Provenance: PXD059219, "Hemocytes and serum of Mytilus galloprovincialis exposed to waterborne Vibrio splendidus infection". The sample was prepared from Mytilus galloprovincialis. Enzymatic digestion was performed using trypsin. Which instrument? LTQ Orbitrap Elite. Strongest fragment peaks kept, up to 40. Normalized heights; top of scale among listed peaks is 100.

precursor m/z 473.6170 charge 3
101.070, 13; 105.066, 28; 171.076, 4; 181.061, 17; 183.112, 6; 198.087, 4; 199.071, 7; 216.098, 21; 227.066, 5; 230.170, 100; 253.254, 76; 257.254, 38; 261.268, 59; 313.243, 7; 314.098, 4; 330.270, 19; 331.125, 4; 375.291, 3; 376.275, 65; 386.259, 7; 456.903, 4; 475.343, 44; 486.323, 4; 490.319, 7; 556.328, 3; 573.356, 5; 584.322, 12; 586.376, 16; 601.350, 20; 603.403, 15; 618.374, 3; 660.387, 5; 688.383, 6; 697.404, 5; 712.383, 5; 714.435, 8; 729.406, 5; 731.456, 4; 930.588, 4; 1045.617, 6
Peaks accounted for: 376.275 = y1, 475.343 = y2, 603.403 = y3, 731.456 = y4, 216.098 = b2, 331.125 = b3, 688.383 = b4, 586.376 = y3-NH3, 714.435 = y4-NH3, 198.087 = b2-H2O, 199.071 = b2-NH3, 314.098 = b3-NH3, 660.387 = a4, 601.350 = internal QDK(tmt), 729.406 = internal QDK(tmt)Q, 101.070 = imm Q, 230.170 = whole tag
Best match: SQDK(tmt)QQVK(tmt)
Match confidence: 99%
PTMs: a TMT 6/10/11-plex tag on K4 and a TMT 6/10/11-plex tag on K8 | Molecular formula: C55[13C]8H109N15[15N]2O19 | Bonds covered: 6 of 7 | Taxon: Mytilus galloprovincialis | Observed mass: 1417.829 Da